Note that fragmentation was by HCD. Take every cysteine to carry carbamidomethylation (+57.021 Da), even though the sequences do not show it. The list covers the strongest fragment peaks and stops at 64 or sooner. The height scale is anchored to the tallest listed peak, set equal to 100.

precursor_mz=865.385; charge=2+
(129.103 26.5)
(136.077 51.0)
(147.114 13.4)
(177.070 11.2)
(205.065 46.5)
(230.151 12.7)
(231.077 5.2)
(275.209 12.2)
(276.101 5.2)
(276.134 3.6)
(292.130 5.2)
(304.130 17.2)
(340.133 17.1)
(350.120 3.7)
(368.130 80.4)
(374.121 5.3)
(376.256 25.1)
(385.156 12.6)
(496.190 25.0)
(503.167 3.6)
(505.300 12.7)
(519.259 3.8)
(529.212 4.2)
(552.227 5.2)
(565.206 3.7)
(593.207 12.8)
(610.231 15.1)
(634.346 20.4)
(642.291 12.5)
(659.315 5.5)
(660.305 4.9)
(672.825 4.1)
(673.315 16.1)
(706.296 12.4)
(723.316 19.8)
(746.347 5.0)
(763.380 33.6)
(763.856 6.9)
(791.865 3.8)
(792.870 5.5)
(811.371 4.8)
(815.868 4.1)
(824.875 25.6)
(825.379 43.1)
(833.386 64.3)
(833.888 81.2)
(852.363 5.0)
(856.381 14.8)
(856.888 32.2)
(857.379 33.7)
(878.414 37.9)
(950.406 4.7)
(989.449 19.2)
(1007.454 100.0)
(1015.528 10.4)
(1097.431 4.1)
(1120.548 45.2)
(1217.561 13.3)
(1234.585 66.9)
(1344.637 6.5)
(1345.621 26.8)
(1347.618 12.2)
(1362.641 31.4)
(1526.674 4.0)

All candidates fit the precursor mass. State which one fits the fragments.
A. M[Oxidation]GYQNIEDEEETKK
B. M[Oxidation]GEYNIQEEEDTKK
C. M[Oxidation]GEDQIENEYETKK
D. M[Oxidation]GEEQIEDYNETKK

The peptide is M[Oxidation]GYQNIEDEEETKK (A).

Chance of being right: 99%
Ion assignments:
147.114 y1
275.209 y2
376.256 y3
505.300 y4
634.346 y5
763.380 y6
878.414 y7
1007.454 y8
1120.548 y9
1234.585 y10
1362.641 y11
791.865 y13++
205.065 b2
368.130 b3
496.190 b4
610.231 b5
723.316 b6
852.363 b7
129.103 y1-H2O
746.347 y6-NH3
989.449 y8-H2O
1217.561 y10-NH3
1344.637 y11-H2O
1345.621 y11-NH3
672.825 y11-H2O++
673.315 y11-NH3++
304.130 b3-CH4SO
350.120 b3-H2O
593.207 b5-NH3
659.315 b6-CH4SO
706.296 b6-NH3
177.070 a2
340.133 a3
833.386 p-CH4SO++
856.381 p-H2O++
230.151 int TK
292.130 int YQ
374.121 int EDE
503.167 int EDEE
519.259 int YQNI
136.077 immonium Y
833.888 p-CH4SO++ isotope